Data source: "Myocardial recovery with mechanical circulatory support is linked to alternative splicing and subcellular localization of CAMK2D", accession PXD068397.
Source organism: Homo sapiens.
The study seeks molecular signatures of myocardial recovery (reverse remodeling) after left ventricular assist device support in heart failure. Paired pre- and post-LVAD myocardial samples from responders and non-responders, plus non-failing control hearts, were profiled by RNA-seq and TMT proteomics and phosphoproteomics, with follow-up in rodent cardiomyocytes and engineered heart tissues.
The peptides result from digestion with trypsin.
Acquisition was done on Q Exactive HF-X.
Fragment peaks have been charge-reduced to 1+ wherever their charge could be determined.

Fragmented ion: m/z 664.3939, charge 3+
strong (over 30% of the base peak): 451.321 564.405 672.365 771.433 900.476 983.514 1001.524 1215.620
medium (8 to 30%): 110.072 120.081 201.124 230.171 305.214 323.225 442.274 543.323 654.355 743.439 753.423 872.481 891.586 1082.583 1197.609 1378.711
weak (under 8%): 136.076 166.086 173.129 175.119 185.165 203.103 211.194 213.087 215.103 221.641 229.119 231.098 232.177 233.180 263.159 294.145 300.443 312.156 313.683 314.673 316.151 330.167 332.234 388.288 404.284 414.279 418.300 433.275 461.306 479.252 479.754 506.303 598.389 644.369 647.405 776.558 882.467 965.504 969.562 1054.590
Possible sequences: {"(tmtpro)-HTEVETVDLVLK(tmtpro)": "99%"}
Modified residues: a TMTpro tag on the N-terminus and a TMTpro tag on K12
Formula: C77[13C]14H153N17[15N]4O27
Theoretical neutral mass: 1990.1596 Da
Share of listed intensity explained: 83%
Bond coverage: 10 of 11
Species: Homo sapiens
Measured neutral mass: 1990.160 Da
Order taken from the database: L9-V10
Fragment assignments: {"110.072": "imm(H)", "173.129": "TV-CO internal", "201.124": "TV internal", "203.103": "TE-CO internal", "213.087": "TE-H2O internal", "215.103": "VD internal", "221.641": "b1^2", "229.119": "EV internal", "231.098": "TE internal", "263.159": "b2-H2O^2", "305.214": "tag ion", "312.156": "TEV-H2O internal", "316.151": "TVD internal", "330.167": "TEV internal", "414.279": "a1", "442.274": "b1", "451.321": "y1", "543.323": "b2", "564.405": "y2", "644.369": "a3", "654.355": "b3-H2O", "672.365": "b3", "743.439": "a4", "753.423": "b4-H2O", "771.433": "b4", "776.558": "y4", "872.481": "a5", "882.467": "b5-H2O", "891.586": "y5", "900.476": "b5", "983.514": "b6-H2O", "1001.524": "b6", "1082.583": "b7-H2O", "1197.609": "b8-H2O", "1215.620": "b8"}